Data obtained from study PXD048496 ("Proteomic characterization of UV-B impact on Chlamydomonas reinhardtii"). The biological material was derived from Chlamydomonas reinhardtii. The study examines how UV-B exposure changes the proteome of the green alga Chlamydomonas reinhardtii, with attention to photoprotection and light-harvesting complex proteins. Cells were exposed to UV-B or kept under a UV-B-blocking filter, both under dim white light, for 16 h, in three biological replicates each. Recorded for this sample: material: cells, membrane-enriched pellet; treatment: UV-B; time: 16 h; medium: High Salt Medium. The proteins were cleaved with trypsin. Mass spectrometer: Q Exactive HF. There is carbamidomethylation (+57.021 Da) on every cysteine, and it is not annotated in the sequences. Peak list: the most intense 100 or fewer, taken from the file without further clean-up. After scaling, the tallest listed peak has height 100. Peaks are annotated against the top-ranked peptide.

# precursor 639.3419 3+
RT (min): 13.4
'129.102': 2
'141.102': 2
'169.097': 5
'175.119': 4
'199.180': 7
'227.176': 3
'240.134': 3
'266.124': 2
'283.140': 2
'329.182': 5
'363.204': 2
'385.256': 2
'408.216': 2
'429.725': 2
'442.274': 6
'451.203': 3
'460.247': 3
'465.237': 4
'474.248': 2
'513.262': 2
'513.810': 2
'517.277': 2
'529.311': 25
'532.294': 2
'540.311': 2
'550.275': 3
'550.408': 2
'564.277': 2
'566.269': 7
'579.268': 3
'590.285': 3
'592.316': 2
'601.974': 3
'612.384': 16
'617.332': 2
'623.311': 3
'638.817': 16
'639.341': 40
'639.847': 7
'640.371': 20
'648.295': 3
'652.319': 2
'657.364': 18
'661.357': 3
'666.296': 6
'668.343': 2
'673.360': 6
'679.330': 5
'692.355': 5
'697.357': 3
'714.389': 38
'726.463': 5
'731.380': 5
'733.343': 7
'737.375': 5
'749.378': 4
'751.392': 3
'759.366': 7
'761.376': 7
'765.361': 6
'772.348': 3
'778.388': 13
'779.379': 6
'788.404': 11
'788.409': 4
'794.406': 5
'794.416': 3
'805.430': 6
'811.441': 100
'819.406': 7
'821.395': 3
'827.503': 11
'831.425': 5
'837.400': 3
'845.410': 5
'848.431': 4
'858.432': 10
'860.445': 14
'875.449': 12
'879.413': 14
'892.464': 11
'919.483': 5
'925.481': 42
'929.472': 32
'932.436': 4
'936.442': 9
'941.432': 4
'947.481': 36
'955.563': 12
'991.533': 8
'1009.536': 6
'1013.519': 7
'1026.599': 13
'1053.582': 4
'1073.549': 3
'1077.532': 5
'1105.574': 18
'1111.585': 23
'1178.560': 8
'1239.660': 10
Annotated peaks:
* 175.12 = y1
* 199.18 = a2
* 227.18 = b2
* 266.12 = QH internal
* 283.14 = PGQ internal
* 385.26 = y3
* 442.27 = y4
* 451.20 = NAQH internal
* 529.31 = y5
* 540.31 = b5
* 639.34 = prec+++
* 657.36 = y6
* 697.36 = y7-NH3
* 714.39 = y7
* 788.40 = y15++
* 794.42 = y8-NH3
* 805.43 = b7
* 811.44 = y8
* 892.46 = b8
* 925.48 = y9
* 991.53 = b9
* 1105.57 = b10
* 1111.59 = y11
Best match: ILNAQHQSVNPGQSGPIR
Estimated confidence: 0.99
Modified residues: none
Calculated monoisotopic mass: 1915.0024 Da
Precursor error: +0.8 ppm
Explained intensity: 43%
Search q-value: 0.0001
Observed mass: 1915.004 Da
Order taken from the database: A4-Q5, H6-Q7, P16-I17